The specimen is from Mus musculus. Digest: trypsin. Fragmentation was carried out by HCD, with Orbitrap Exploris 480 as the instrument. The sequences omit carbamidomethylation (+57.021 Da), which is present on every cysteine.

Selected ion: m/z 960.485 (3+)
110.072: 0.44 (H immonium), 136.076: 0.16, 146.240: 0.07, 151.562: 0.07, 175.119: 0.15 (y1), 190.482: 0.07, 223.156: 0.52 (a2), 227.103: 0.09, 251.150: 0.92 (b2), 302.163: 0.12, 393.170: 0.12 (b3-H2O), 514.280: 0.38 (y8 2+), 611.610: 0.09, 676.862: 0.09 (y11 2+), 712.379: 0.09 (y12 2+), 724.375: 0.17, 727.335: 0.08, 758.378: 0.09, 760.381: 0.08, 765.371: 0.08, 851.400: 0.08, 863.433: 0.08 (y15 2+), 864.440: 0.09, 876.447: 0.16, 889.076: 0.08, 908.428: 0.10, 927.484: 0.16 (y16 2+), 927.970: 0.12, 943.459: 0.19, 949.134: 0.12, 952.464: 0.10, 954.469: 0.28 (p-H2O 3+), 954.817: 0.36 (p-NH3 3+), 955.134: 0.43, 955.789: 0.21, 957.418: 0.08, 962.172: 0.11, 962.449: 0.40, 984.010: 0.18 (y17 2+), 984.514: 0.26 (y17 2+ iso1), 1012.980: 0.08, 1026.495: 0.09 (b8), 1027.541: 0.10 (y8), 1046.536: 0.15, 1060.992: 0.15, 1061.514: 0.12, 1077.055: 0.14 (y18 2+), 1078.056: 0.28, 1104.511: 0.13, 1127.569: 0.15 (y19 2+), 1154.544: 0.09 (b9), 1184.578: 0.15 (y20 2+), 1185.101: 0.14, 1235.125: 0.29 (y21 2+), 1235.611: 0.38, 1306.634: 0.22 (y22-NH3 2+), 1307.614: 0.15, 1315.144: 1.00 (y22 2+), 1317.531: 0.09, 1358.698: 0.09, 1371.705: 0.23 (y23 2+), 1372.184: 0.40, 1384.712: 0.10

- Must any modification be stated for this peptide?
  No modification to report.

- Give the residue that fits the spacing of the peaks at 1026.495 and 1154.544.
  Observed 128.049, residue mass 128.059, matched to glutamine (Q).

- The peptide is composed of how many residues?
  24 residues in total.

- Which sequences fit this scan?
  HLCTNTWIQSTNAPIDVEEERPIR
Probability: 90%

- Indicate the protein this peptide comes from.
  Inositol 1,4,5-trisphosphate-gated calcium channel ITPR3 (Itpr3, P70227), residues 391 to 414.

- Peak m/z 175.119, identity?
  The peak at m/z 175.119 belongs to y1, i.e. the last residue (R), charge 1+.

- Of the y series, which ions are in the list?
  y1, y8, y11, y12, y15, y16, y17, y18, y19, y20, y21, y22 and y23.